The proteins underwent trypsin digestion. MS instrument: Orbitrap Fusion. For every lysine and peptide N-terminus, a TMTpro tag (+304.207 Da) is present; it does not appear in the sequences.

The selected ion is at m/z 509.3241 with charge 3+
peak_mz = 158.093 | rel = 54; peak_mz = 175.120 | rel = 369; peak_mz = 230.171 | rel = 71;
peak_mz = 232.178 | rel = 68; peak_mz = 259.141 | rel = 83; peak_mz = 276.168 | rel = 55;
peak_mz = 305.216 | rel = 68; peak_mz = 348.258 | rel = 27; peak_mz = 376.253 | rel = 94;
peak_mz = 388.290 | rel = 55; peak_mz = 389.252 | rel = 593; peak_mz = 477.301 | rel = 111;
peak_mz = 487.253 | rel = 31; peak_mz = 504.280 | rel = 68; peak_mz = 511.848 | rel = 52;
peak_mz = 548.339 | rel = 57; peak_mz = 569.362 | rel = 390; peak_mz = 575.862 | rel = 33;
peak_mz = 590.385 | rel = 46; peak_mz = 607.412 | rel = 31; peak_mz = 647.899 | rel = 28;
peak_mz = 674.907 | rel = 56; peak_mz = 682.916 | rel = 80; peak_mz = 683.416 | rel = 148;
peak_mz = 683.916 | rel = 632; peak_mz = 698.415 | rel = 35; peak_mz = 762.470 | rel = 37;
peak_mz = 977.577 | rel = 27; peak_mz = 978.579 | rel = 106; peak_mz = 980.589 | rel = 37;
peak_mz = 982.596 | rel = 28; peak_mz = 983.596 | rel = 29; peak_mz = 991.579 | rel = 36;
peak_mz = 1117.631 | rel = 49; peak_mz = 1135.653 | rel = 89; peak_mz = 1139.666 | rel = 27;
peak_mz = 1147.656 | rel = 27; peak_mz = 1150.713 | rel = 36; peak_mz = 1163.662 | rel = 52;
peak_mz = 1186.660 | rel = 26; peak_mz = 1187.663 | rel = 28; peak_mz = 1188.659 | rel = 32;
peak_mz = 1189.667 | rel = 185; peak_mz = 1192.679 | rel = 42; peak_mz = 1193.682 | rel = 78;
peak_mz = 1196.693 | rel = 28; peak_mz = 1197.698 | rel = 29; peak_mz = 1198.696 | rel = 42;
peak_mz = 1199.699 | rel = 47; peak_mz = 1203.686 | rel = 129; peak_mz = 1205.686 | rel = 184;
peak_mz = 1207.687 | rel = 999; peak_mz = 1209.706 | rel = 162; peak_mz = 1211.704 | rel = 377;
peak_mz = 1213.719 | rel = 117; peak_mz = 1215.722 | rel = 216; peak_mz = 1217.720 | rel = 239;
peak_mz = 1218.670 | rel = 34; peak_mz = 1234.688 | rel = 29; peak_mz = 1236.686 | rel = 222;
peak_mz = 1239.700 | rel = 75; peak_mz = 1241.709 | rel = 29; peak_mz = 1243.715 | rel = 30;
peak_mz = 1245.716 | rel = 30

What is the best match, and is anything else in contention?
1. ATLKDITR (very strong, 99%)

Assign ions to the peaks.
{"175.12": "y_1", "276.17": "y_2", "389.25": "y_3", "504.28": "y_4", "1150.71": "y_7", "575.86": "y_7++", "376.25": "b_1", "477.30": "b_2", "590.39": "b_3", "511.85": "b_4++", "569.36": "b_5++", "158.09": "y_1-NH3", "259.14": "y_2-NH3", "487.25": "y_4-NH3", "348.26": "a_1", "762.47": "internal TLKD", "305.22": "tag ion"}